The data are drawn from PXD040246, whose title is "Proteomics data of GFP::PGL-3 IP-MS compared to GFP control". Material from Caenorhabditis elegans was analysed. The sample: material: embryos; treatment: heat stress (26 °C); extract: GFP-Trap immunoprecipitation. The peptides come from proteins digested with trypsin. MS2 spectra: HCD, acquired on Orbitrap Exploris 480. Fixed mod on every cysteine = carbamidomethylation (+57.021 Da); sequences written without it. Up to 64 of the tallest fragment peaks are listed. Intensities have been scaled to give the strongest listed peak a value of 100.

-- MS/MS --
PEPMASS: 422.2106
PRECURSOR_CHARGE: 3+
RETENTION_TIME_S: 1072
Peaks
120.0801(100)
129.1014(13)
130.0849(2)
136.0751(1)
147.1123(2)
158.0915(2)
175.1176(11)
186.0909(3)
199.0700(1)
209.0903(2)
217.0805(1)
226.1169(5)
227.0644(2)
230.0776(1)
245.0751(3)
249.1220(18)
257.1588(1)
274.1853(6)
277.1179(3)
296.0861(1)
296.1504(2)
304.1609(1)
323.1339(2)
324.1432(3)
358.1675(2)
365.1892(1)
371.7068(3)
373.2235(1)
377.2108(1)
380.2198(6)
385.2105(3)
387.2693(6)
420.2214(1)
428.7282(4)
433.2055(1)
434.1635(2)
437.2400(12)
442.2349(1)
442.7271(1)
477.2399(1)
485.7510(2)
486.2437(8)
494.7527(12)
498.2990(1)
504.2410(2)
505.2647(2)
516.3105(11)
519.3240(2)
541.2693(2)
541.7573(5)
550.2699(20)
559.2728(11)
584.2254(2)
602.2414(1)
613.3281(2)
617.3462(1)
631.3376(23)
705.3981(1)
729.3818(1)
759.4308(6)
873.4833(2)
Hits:
1) FEDNKDEIVR | very strong
PTMs: none | Formula: C54H85N15O20 | Theoretical neutral mass: 1263.6095 Da | Intensity explained: 79% | Bonds covered: 9 of 9 | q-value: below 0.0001 | Protein match: Ubiquitin conjugation factor E4 ufd-2 (ufd-2, Q09349) | Measured neutral mass: 1263.610 Da
Annotation:
imm. F	120.0801
y5	631.3376
y9-H2O^2+	550.2699
a2	249.1220
y8^2+	494.7527
y7^2+	437.2400
y9^2+	559.2728
y4	516.3105
y1	175.1176
y8-NH3^2+	486.2437
y2	274.1853
y3	387.2693
y6^2+	380.2198
y6	759.4308
y7-NH3^2+	428.7282
b2	277.1179
y6-NH3^2+	371.7068
int(ED)	245.0751
int(ED-H2O)	227.0644
y8-H2O^2+	485.7510
y5-H2O	613.3281
y1-NH3	158.0915
int(DNK)	358.1675
y2-NH3	257.1588
y4-H2O	498.2990
int(DN)	230.0776
int(ED-CO)	217.0805